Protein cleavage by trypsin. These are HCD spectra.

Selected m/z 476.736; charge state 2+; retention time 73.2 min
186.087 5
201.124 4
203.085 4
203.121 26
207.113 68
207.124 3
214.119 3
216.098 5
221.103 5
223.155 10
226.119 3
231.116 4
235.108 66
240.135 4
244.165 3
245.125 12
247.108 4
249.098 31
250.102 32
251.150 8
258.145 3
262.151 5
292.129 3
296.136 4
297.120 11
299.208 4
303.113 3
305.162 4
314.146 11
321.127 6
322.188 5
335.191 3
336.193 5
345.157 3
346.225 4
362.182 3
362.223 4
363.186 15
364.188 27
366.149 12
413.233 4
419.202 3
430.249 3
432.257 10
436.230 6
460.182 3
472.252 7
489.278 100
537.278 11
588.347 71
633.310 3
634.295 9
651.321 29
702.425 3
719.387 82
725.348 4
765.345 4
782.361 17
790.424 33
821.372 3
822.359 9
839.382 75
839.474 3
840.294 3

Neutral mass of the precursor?
Subtract 1.00728 from the m/z and multiply the result by 2: 951.457 Da.

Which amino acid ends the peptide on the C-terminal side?
R, arginine.

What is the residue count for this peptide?
8 residues.

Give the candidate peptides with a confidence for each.
IGMNTNFR, probability 99%

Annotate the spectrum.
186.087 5 unassigned
201.124 4 unassigned
203.085 4 unassigned
203.121 26 unassigned
207.113 68 unassigned
207.124 3 unassigned
214.119 3 unassigned
216.098 5 unassigned
221.103 5 unassigned
223.155 10 unassigned
226.119 3 unassigned
231.116 4 unassigned
235.108 66 unassigned
240.135 4 unassigned
244.165 3 unassigned
245.125 12 unassigned
247.108 4 unassigned
249.098 31 unassigned
250.102 32 unassigned
251.150 8 unassigned
258.145 3 unassigned
262.151 5 unassigned
292.129 3 unassigned
296.136 4 unassigned
297.120 11 unassigned
299.208 4 unassigned
303.113 3 unassigned
305.162 4 y2-NH3+
314.146 11 unassigned
321.127 6 unassigned
322.188 5 y2+
335.191 3 unassigned
336.193 5 unassigned
345.157 3 unassigned
346.225 4 unassigned
362.182 3 unassigned
362.223 4 unassigned
363.186 15 unassigned
364.188 27 unassigned
366.149 12 unassigned
413.233 4 unassigned
419.202 3 y3-NH3+
430.249 3 unassigned
432.257 10 unassigned
436.230 6 y3+
460.182 3 unassigned
472.252 7 unassigned
489.278 100 unassigned
537.278 11 y4+
588.347 71 unassigned
633.310 3 y5-H2O+
634.295 9 y5-NH3+
651.321 29 y5+
702.425 3 unassigned
719.387 82 unassigned
725.348 4 unassigned
765.345 4 unassigned
782.361 17 y6+
790.424 33 unassigned
821.372 3 y7-H2O+
822.359 9 y7-NH3+
839.382 75 y7+
839.474 3 unassigned
840.294 3 unassigned

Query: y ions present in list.
y2, y3, y4, y5, y6 and y7.

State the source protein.
Heterodisulfide reductase, subunit A/hydrogenase, delta subunit, putative (CT0867, Q8KE25), residues 639 to 646.

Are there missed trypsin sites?
Missed sites: 0.